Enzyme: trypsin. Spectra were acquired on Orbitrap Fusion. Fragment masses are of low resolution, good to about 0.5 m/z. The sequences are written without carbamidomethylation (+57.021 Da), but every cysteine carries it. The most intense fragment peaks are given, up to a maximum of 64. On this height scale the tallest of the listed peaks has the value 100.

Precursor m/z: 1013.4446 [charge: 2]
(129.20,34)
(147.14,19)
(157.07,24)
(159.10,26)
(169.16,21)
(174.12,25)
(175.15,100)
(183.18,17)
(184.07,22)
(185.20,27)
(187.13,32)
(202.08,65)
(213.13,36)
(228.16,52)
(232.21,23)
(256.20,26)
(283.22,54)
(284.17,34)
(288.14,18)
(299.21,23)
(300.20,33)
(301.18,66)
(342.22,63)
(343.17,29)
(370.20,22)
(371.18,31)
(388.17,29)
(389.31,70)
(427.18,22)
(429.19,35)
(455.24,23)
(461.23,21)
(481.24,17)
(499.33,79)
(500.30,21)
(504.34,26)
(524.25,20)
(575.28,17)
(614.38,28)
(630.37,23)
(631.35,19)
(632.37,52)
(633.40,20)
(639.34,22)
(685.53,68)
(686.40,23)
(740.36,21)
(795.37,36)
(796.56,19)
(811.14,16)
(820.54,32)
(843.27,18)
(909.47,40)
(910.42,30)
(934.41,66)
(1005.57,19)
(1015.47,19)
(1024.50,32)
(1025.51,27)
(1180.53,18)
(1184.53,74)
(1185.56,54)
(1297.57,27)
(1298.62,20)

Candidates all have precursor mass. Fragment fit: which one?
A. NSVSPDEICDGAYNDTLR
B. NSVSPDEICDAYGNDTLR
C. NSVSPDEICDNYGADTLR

Pick C, NSVSPDEICDNYGADTLR. In terms of matched b and y ions, the counts are 11 for A, 11 for B and 14 for C.

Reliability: secure, 99%
Matched peaks: y1 = 175.15, y10 = 1184.53, y3 = 389.31, b3 = 301.18, b2 = 202.08, y10 13C = 1185.56, b3-H2O = 283.22, y6 = 632.37, y8 = 909.47, y7 = 795.37, y9 = 1024.50, b4-NH3 = 371.18, y8 13C = 910.42, b4 = 388.17, y6-H2O = 614.38, b2-NH3 = 185.20, y11 = 1297.57, y4 = 504.34, a2 = 174.12, y1-H2O = 157.07, b4-H2O = 370.20, b2-H2O = 184.07, y6 13C = 633.40, y11 13C = 1298.62, y7 13C = 796.56, y2 = 288.14, y5 = 575.28